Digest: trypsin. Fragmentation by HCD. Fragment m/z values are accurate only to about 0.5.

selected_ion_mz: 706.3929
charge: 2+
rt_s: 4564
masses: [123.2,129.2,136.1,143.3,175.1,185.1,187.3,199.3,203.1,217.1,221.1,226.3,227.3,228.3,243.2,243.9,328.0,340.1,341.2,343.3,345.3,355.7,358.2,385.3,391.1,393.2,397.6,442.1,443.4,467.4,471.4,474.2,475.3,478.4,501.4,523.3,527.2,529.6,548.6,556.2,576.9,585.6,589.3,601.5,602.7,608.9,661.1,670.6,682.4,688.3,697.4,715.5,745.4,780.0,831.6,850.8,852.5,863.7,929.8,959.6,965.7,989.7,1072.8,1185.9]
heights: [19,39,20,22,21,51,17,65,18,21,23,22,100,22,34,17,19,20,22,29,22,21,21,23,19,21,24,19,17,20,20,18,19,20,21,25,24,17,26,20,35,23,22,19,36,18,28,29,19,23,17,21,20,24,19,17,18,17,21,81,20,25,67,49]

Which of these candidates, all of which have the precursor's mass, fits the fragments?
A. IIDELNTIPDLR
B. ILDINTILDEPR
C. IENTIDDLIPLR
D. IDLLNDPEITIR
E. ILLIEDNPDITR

Selected: E, ILLIEDNPDITR.

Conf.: 0.99
Labelled peaks:
227.3  b2
959.6  y8
1072.8  y9
199.3  a2
1185.9  y10
715.5  y6
175.1  y1
601.5  y5